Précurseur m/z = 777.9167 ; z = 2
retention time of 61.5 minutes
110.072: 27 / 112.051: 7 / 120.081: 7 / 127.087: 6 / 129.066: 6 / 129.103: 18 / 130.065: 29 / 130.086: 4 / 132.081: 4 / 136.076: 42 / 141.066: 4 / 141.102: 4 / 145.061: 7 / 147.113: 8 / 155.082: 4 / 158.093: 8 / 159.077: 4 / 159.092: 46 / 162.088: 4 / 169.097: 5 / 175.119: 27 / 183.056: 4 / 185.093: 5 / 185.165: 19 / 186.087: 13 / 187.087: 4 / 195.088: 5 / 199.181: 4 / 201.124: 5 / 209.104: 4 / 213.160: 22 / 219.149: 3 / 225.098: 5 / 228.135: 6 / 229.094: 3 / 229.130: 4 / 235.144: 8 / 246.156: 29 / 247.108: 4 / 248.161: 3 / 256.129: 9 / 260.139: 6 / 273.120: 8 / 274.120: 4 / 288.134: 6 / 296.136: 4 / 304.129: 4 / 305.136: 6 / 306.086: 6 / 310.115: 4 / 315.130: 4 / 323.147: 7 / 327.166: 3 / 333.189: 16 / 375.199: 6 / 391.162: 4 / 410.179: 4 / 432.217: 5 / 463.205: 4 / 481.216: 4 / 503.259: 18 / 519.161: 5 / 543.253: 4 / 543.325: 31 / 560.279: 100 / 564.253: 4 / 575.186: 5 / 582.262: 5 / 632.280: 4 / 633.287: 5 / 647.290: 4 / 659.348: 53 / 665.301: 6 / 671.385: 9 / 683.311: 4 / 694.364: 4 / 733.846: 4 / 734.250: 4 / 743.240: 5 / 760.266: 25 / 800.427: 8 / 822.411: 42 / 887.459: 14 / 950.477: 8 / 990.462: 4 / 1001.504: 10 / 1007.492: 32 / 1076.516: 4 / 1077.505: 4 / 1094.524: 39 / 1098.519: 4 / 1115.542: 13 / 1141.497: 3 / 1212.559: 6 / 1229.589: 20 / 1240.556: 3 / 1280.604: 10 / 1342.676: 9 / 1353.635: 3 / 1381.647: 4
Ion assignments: 158.093: y1-NH3, 175.119: y1, 185.165: a2, 213.160: b2, 333.189: y3, 543.325: y5, 671.385: y6, 800.427: y7, 887.459: y8, 1001.504: y9, 1098.519: y10-NH3, 1115.542: y10, 1212.559: y11-NH3, 1229.589: y11, 1342.676: y12
Best hit: VILNNNSEQPIGTR, near certain, 99%
Calculated mass: 1553.8162 Da; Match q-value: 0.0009; Stretches of unproven order: V1-I2, P10-I11, G12-T13

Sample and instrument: The peptides result from digestion with trypsin. Tandem mass spectra were obtained on Q Exactive HF by means of HCD fragmentation.